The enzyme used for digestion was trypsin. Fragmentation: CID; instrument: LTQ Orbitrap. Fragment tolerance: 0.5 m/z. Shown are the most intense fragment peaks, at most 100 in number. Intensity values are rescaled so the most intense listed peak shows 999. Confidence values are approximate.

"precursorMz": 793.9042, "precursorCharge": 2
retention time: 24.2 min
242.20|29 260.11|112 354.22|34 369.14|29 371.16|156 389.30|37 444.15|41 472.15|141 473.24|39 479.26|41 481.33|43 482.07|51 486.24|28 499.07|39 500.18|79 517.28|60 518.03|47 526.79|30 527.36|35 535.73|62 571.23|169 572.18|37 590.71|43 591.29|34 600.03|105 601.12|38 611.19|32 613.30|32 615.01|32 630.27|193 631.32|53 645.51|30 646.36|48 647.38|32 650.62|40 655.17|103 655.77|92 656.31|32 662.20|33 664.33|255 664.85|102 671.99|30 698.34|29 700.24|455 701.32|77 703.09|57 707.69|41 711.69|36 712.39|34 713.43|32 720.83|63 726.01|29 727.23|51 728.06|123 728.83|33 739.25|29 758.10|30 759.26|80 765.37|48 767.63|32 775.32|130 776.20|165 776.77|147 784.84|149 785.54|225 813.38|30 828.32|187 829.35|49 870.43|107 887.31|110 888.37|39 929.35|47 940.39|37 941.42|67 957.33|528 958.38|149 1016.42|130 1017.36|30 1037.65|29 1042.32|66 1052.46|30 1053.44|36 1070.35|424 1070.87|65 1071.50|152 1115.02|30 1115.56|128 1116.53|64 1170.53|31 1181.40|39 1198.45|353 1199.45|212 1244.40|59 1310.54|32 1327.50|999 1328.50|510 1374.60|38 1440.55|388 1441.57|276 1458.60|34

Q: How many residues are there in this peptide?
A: 13 residues in total.

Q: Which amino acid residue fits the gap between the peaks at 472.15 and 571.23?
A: gap=99.08; residue=valine (V); residue mass=99.07

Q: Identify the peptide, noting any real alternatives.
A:
#1 GREEVEQELQEIK: 99%

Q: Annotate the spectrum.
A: y2 = 260.11 | y3-H2O or y6-H2O²⁺ = 371.16 | b4 = 472.15 | b4 13C = 473.24 | y4 = 517.28 | b5 = 571.23 | b5 13C = 572.18 | y5-NH3 = 613.30 | y5 = 630.27 | y5 13C = 631.32 | b11²⁺ = 664.33 | b6 = 700.24 | b6 13C = 701.32 | y6 = 759.26 | parent-H2O²⁺ = 784.84 | b7 = 828.32 | b7 13C = 829.35 | y7-NH3 = 870.43 | y7 = 887.31 | y7 13C = 888.37 | a8 = 929.35 | b8-NH3 = 940.39 | b8 = 957.33 | b8 13C = 958.38 | y8 = 1016.42 | y8 13C = 1017.36 | b9-H2O = 1052.46 | b9-NH3 = 1053.44 | b9 = 1070.35 | y9 = 1115.56 | y9 13C = 1116.53 | a10 = 1170.53 | b10-NH3 = 1181.40 | b10 = 1198.45 | b10 13C = 1199.45 | b11-NH3 = 1310.54 | b11 = 1327.50 | b11 13C = 1328.50 | b12 = 1440.55 | b12 13C = 1441.57

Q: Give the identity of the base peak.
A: The peak at m/z 1327.50 is b11: the first 11 residues (GREEVEQELQE), charge 1+.

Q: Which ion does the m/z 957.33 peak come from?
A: mz=957.33; ion=b8; description=the first 8 residues (GREEVEQE), charge 1+

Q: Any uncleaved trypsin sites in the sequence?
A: 1 found, after R2.